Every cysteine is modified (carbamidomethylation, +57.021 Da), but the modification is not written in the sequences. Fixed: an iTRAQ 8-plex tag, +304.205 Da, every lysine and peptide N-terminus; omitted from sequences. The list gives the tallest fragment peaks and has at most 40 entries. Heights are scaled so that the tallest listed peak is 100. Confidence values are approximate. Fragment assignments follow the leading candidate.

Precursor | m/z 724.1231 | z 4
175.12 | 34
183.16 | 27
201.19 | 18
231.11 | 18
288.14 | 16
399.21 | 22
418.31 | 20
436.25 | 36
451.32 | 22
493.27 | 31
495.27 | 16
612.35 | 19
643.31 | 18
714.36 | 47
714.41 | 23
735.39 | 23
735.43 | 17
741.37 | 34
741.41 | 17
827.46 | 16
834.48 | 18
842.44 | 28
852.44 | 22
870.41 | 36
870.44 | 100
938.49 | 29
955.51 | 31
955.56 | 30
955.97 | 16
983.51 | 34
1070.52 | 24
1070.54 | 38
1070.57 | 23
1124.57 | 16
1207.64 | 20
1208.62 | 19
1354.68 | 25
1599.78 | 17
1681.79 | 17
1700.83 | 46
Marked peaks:
ion	m/z
y1 +R	175.12
y3 +SH	399.21
y6 +AML	714.36
y7 +I	827.46
y8 +Q	955.51
y9 +D	1070.54
y11 +FH	1354.68
y14 +GST	1599.78
y15 +T	1700.83
y17^2 +PL	955.97
b1 +M	436.25
b2 +G	493.27
b5 +FTE	870.44
b6 +L	983.51
y4-17	495.27
y8-17	938.49
a3	612.35
a5	842.44
Rank 1: MGFTELPLTGSTFHDQIAMLSHR
How sure: 0.99
Calculated monoisotopic mass: 2892.4569 Da | Species: Felis catus | Measured neutral mass: 2892.463 Da

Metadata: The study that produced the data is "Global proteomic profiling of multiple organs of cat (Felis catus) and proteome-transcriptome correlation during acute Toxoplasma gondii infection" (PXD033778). The origin of the sample is Felis catus. Peptides were produced with trypsin as the protease. Instrument for these spectra: TripleTOF 5600.